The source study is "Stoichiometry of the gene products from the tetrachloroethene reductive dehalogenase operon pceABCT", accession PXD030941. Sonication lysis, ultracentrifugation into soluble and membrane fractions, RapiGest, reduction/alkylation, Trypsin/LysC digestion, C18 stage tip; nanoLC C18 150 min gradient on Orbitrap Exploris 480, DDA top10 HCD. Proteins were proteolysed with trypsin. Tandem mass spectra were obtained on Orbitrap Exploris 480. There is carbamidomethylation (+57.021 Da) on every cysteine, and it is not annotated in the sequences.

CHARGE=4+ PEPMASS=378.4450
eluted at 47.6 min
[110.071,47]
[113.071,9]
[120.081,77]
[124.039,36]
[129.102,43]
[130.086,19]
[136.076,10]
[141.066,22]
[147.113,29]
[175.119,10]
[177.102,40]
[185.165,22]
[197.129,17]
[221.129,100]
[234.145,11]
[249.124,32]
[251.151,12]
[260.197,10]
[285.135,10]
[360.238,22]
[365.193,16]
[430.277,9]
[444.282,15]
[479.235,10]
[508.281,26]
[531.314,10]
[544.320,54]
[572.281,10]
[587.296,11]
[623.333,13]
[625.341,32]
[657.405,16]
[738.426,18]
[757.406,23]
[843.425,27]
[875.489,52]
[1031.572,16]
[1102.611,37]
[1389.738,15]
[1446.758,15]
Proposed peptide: GM(+15.99)GFAGVHIGGHNIK, high
Mods: oxidation on M2 | Precursor error: -0.1 ppm | Cleavages seen: 7 of 14 | Residues the ladder does not order: G1-F4, G6-V7, G10-N13
Peak labels:
- immonium H, 110.07
- immonium F, 120.08
- y1-H2O, 129.10
- y1-NH3, 130.09
- b2-CH4SO, 141.07
- y1, 147.11
- y2, 260.20
- int HNI, 365.19
- b7-CH4SO, 572.28
- y6, 625.34
- y7, 738.43
- y8, 875.49
- y10, 1031.57
- y11, 1102.61
- y14-CH4SO, 1389.74